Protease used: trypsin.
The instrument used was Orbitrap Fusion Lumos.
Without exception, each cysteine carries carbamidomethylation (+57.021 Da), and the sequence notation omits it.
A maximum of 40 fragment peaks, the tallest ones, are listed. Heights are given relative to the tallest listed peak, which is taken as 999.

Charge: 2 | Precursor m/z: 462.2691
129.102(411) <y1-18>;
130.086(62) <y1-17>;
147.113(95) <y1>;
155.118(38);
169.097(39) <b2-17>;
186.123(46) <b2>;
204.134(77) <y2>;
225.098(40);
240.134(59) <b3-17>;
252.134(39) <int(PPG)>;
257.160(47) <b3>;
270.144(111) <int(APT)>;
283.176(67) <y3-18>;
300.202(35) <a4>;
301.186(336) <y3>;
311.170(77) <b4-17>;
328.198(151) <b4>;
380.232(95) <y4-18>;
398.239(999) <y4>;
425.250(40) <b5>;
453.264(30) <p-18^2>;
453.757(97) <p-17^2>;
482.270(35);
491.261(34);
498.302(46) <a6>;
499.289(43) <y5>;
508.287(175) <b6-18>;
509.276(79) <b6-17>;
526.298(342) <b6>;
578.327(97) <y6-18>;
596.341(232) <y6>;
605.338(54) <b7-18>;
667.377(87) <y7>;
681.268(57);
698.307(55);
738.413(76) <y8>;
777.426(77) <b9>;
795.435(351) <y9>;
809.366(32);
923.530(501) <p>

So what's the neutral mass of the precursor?
922.524 Da, which is the difference m/z − 1.00728 multiplied by 2.

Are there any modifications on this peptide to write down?
No reportable modification.

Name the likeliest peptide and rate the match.
1) KGAAPTPPGK (confidence 99%)

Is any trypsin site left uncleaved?
1 altogether: after K1.

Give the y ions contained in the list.
y1, y2, y3, y4, y5, y6, y7, y8 and y9.

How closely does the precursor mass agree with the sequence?
Referenced to the computed m/z of 462.2691, the error is 0.0 ppm.